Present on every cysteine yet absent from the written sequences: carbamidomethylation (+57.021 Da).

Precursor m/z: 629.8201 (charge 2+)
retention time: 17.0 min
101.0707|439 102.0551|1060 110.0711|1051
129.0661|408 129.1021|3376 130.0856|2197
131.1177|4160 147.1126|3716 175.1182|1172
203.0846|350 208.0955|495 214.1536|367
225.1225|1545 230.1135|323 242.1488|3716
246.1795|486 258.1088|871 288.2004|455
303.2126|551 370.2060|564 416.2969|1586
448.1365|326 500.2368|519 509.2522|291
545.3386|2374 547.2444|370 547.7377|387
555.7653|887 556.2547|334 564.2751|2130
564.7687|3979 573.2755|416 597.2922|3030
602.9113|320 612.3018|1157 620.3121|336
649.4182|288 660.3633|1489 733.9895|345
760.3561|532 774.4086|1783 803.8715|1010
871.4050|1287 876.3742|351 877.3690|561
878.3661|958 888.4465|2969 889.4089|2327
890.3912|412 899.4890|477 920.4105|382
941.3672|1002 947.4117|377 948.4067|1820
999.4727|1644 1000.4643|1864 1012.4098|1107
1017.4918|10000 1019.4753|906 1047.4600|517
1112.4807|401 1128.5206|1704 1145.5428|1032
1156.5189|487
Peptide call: IQENNDELRK (0.99)
Modifications: none | Chemical formula: C51H87N17O20 | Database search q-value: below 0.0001 | Protein's organism: Mytilus edulis
Annotation: imm. Q 101.0707; imm. E 102.0551; y1-H2O 129.1021; y1-NH3 130.0856; y1 147.1126; a2 214.1536; b2-NH3 225.1225; internal QE-CO 230.1135; b2 242.1488; internal QE 258.1088; y2 303.2126; y3 416.2969; y8-H2O 2+ 500.2368; y8 2+ 509.2522; y4 545.3386; y9-H2O 2+ 564.2751; y9-NH3 2+ 564.7687; y9 2+ 573.2755; y5 660.3633; y6 774.4086; y7 888.4465; y8-H2O 999.4727; y8-NH3 1000.4643; y8 1017.4918; y9-NH3 1128.5206; y9 1145.5428

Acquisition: organism=Mytilus edulis. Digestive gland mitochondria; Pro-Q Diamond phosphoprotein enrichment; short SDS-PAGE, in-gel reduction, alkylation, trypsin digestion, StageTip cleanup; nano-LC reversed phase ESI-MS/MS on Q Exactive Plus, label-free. Recorded for this sample: material: digestive gland mitochondria; extract: phosphoprotein enrichment; treatment: normoxic control. The protein sample was treated with trypsin for digestion.